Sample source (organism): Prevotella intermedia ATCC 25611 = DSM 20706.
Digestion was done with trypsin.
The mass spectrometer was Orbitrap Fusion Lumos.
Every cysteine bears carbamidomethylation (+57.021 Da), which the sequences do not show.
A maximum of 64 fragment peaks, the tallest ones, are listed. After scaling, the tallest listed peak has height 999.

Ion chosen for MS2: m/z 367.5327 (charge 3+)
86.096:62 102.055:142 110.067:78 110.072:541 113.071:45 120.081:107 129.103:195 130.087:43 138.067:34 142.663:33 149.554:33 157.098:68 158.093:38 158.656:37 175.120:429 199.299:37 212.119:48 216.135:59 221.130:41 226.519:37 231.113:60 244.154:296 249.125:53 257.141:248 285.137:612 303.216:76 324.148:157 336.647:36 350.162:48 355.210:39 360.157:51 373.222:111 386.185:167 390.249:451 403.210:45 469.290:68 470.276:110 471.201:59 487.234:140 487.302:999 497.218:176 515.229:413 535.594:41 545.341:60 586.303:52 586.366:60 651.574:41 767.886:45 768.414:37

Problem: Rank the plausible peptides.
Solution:
1. HFTEVPSKR - confident, 99%

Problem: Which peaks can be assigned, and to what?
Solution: 102.06 [imm. E] | 110.07 [imm. H] | 120.08 [imm. F] | 158.09 [y1-NH3] | 175.12 [y1] | 216.14 [internal-SK] | 221.13 [internal-FT-CO] | 231.11 [internal-FT-H2O] | 244.15 [y4(2+)] | 249.13 [internal-FT] | 257.14 [a2] | 285.14 [b2] | 303.22 [y2] | 373.22 [y3-NH3] | 386.19 [b3] | 390.25 [y3] | 469.29 [y4-H2O] | 470.28 [y4-NH3] | 487.23 [a4] | 487.30 [y4] | 497.22 [b4-H2O] | 515.23 [b4] | 586.37 [y5]